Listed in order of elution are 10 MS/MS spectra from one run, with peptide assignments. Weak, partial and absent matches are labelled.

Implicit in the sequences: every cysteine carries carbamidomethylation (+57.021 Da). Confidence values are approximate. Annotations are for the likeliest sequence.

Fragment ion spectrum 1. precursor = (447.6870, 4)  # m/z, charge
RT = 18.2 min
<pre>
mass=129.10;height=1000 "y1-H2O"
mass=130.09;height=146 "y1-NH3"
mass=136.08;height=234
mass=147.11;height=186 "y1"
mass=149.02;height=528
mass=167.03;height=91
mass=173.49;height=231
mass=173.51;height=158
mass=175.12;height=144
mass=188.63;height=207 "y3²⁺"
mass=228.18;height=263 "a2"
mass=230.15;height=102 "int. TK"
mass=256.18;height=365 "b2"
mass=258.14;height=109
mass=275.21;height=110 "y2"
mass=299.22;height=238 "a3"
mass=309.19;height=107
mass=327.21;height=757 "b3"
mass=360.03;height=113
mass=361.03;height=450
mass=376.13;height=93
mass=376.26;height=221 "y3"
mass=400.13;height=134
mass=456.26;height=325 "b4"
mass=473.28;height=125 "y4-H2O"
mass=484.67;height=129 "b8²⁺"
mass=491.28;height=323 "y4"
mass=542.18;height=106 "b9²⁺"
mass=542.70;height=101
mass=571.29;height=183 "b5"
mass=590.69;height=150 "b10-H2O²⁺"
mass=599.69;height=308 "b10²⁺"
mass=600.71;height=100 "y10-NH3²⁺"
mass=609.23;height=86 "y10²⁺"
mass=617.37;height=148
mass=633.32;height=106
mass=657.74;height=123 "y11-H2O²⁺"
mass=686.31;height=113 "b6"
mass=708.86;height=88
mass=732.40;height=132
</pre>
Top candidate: RVAEDDEDDDVDTKK with a calcium ion in place of two protons (+37.947 Da); the site is not settled
Probability: 0.90

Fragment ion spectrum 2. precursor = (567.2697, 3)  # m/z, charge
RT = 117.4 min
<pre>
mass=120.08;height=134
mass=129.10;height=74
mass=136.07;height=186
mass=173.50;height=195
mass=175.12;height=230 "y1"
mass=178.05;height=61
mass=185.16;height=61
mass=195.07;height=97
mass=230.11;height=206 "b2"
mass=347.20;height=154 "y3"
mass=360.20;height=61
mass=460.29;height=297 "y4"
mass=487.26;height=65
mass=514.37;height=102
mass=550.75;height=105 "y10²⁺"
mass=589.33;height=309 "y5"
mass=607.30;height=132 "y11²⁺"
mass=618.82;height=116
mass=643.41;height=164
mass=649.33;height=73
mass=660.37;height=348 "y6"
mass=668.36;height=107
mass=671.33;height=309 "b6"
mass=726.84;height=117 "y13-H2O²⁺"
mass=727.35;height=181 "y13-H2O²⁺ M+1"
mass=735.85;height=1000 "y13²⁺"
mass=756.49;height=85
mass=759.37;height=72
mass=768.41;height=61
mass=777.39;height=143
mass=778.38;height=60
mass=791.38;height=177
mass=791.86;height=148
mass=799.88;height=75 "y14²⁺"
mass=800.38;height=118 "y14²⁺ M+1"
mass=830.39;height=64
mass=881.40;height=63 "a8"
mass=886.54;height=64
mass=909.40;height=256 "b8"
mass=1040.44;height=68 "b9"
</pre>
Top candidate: TQEQLASEMAELTAR and a sodium ion in place of a proton (+21.982 Da), position not fixed by the fragments
Probability: 0.90
Taxon: Mus musculus

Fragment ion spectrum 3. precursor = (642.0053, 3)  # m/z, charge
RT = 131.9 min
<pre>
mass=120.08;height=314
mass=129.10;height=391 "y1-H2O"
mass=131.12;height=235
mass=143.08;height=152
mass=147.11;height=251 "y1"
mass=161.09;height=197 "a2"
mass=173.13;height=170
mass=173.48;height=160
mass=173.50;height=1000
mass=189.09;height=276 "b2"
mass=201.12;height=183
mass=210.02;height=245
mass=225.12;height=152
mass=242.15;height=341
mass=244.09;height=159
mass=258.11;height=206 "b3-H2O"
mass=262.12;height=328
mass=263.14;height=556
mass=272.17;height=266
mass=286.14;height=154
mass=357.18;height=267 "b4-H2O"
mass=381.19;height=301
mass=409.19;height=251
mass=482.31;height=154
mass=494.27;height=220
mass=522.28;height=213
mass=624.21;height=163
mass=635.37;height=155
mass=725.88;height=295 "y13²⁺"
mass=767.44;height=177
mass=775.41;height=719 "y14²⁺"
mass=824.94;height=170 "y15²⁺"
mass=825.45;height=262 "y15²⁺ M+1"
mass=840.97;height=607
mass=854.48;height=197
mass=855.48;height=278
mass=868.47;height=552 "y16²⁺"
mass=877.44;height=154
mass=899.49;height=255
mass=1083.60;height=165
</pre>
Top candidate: STSVVEQGGIQTVDQLIK and a sodium ion in place of a proton (+21.982 Da), position not fixed by the fragments
Probability: 0.40
Other possibilities: anything else (0.60)

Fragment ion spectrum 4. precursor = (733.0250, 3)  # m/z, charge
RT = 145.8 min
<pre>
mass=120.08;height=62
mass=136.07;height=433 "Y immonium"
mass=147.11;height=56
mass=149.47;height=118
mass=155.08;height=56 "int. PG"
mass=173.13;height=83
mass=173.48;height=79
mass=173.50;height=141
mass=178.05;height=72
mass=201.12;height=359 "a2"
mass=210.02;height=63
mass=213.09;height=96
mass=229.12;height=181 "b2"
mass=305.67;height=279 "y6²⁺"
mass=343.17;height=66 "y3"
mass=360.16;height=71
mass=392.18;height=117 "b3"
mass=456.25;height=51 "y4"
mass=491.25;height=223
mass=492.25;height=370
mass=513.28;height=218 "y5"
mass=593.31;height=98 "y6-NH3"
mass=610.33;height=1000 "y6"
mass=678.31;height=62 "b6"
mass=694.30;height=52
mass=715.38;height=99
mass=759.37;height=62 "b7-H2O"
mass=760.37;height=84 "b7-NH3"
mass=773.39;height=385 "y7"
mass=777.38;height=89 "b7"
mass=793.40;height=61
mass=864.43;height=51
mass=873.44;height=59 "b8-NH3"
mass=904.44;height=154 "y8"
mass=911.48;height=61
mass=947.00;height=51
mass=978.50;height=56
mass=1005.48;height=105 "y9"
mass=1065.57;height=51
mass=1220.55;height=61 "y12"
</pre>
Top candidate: DLYANTVLSGGTTMYPGIAD(-h2o)R
Probability: 0.45
Other possibilities: DLYANTVLSGGTTMYPGLAD(-h2o)R (0.45)
These differ only by I and L, which have the same mass.

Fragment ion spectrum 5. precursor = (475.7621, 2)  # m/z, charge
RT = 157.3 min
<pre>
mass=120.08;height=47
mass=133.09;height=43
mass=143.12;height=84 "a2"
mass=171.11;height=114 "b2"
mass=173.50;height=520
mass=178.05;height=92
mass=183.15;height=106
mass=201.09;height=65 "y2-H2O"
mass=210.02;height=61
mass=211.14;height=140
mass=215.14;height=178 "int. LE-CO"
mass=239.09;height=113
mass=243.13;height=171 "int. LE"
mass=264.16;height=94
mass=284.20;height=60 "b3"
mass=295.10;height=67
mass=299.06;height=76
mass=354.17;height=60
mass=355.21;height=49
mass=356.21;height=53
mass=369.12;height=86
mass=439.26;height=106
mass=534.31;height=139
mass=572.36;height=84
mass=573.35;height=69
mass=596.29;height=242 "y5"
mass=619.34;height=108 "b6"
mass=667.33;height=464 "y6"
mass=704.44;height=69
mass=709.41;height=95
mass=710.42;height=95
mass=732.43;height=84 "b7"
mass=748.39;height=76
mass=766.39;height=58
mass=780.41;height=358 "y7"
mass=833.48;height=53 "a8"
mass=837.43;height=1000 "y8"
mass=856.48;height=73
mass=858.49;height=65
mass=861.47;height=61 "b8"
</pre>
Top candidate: LGLALELEA with a sodium ion in place of a proton (+21.982 Da) (unlocalised)
Probability: 0.90
Taxon: Mus musculus

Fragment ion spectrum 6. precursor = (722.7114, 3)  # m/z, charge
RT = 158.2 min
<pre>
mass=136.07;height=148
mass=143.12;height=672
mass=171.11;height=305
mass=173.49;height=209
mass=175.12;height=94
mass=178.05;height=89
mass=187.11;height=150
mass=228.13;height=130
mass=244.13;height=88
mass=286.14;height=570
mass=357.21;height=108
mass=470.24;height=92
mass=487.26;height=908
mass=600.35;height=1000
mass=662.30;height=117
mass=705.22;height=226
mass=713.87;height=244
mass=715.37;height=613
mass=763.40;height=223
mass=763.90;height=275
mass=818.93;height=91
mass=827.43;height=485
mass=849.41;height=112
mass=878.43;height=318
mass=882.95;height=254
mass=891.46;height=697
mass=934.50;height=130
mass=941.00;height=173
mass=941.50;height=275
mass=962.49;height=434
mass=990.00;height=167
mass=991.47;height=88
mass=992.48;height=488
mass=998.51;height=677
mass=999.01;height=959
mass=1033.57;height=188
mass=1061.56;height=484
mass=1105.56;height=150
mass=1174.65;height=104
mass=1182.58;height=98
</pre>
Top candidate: unassigned

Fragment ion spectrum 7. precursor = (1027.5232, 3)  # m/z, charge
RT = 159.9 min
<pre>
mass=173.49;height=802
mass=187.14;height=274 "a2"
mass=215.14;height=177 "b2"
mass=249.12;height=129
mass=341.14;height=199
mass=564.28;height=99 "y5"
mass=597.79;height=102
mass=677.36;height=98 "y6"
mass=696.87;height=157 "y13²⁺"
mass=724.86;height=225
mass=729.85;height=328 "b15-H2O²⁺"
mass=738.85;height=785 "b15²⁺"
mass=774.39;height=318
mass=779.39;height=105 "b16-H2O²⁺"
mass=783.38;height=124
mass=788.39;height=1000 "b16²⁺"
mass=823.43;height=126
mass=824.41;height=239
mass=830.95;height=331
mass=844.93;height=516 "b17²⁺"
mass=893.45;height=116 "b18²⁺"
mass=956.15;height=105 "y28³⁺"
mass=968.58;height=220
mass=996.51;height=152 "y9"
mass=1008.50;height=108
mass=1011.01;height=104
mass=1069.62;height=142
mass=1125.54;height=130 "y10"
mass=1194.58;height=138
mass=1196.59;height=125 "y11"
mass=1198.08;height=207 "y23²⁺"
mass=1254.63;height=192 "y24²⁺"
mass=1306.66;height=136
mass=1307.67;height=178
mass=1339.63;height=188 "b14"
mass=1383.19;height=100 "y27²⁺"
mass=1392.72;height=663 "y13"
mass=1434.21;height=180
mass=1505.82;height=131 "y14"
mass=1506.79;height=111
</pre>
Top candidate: TLTGTVIDSGDGVTHVIPVAEGYVIGSCIK and a sodium ion in place of a proton (+21.982 Da), position not fixed by the fragments
Probability: 0.40
Other possibilities: anything else (0.60)

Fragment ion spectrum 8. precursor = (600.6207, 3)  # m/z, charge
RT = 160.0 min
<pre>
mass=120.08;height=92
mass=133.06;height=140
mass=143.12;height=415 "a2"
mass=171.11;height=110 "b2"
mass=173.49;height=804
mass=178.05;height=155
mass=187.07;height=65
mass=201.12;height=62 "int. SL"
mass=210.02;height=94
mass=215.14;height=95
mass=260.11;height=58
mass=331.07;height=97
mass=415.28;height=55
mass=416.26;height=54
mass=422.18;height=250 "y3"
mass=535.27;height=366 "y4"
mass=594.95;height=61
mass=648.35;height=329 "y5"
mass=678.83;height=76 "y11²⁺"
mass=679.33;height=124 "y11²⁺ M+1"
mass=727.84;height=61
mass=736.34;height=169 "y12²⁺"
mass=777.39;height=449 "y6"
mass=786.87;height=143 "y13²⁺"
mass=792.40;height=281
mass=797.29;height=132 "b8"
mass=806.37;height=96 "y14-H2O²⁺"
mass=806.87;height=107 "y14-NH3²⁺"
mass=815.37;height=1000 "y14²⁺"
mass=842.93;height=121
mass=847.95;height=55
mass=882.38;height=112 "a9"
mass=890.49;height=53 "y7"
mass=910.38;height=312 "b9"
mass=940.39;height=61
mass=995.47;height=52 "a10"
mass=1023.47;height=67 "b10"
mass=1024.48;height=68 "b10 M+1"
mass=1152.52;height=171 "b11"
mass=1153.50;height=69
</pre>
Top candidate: GLGTDEDSLIEIICSR, carrying a sodium ion in place of a proton (+21.982 Da) at an undetermined site
Probability: 0.90
Taxon: Mus musculus

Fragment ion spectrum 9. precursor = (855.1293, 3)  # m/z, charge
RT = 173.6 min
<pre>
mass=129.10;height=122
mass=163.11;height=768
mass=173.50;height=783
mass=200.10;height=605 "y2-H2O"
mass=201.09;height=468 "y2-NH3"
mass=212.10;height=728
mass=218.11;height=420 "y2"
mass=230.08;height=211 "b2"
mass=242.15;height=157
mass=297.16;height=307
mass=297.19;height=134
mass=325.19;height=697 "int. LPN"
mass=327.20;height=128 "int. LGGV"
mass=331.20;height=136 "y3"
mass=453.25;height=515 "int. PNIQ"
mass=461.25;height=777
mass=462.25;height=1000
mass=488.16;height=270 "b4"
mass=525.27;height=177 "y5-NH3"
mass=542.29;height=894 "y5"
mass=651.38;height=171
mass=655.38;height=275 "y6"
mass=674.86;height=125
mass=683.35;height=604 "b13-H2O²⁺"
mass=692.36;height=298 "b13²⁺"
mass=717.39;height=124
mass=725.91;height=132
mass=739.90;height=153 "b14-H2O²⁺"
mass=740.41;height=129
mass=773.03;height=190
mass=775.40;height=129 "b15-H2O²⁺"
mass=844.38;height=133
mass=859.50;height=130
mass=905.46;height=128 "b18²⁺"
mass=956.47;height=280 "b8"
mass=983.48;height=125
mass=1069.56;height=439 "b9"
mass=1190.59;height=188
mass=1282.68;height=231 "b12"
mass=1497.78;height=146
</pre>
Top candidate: NDEELNKLLGGVTIAQGGVLPNIQA
Probability: 0.90
Mods: none
Theoretical neutral mass: 2562.3653 Da
Matched intensity: 53%

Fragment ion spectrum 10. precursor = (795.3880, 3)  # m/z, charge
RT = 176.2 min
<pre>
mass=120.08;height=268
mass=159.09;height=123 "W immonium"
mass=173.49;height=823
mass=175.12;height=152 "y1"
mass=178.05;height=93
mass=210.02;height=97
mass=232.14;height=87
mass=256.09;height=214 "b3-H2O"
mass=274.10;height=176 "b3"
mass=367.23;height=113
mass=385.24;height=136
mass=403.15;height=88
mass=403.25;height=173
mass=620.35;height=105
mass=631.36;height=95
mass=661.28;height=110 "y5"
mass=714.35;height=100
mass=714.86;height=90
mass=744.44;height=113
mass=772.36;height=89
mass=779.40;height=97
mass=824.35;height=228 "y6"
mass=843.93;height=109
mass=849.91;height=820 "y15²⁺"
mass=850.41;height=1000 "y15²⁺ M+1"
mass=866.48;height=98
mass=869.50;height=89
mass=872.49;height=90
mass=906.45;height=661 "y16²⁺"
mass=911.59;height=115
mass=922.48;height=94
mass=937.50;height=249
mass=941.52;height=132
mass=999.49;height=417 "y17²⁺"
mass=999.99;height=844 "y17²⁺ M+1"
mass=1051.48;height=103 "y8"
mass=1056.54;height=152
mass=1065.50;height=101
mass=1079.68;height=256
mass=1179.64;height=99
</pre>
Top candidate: GSELWLGVDALGLNIYEQNDR, carrying a sodium ion in place of a proton (+21.982 Da) at an undetermined site
Probability: 0.40
Other possibilities: anything else (0.60)

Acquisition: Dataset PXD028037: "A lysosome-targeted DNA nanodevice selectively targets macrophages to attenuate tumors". Sample source (organism): Mus musculus. Digest: trypsin. How were the spectra acquired? On Orbitrap Fusion Lumos, using HCD.